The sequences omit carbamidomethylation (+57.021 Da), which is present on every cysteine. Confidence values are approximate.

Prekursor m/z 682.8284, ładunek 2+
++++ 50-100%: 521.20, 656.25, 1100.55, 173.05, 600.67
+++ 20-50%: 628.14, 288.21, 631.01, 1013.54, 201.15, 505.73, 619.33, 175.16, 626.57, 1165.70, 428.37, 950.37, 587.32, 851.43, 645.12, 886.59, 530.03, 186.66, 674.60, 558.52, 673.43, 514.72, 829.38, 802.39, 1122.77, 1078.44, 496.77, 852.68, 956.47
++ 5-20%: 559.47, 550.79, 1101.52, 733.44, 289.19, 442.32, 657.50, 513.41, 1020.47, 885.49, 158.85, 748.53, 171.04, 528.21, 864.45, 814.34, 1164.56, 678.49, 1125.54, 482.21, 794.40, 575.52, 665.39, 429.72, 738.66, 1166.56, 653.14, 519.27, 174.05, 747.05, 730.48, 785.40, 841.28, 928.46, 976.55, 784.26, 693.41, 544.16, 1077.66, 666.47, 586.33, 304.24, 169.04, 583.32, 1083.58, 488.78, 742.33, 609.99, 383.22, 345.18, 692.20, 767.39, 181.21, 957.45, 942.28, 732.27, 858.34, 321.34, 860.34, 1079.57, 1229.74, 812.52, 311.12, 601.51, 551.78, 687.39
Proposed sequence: SLSGAM[Oxidation]ENGVDLR (99%)
Theoretical neutral mass: 1363.6402 Da
Backbone bonds with an ion: 5 of 12
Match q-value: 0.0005
Stretches of unproven order: S1-L2, S3-G4, A5-M6, N8-L12
Annotation: 173.05: a2, 175.16: y1, 201.15: b2, 288.21: y2 or b3, 345.18: b4, 673.43: y6, 692.20: b7, 802.39: y7, 1020.47: y9, 1077.66: y10 or b11, 1164.56: y11

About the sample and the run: Taxon: Arabidopsis thaliana. Proteins were subjected to digestion with trypsin. MS instrument: Orbitrap Fusion. The fragment scans are low resolution (about ±0.5 m/z).